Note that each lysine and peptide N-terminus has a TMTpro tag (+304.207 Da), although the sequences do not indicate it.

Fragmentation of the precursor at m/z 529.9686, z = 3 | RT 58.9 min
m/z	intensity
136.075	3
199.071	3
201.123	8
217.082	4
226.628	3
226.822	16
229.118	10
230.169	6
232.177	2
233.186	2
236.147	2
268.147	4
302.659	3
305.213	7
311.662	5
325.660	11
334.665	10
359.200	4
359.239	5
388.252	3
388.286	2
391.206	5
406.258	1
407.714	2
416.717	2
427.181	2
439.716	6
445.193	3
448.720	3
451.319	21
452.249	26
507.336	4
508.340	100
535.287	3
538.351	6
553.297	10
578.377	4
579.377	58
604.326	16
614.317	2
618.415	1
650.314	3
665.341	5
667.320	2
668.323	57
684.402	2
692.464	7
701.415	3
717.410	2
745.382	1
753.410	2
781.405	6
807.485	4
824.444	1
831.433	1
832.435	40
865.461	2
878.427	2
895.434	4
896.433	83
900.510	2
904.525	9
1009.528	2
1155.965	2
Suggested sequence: M(+15.99)TDLDLAGK
Posterior probability: 99%
Modified residues: oxidation on M1
Share of listed intensity explained: 75%
Neutral mass: 1586.884 Da
Order taken from the database: none
Fragment ions:
451.319: y1
508.340: y2
579.377: y3
692.464: y4
807.485: y5
452.249: b1
553.297: b2
668.323: b3
781.405: b4
896.433: b5
535.287: b2-H2O
604.326: b3-CH4SO
650.314: b3-H2O
717.410: b4-CH4SO
832.435: b5-CH4SO
878.427: b5-H2O
753.410: a4
199.071: internal-TD-H2O
201.123: internal-DL-CO
217.082: internal-TD
229.118: internal-DL
445.193: internal-TDLD
305.213: tag ion

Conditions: The digesting enzyme was trypsin. Acquired on Orbitrap Fusion Lumos.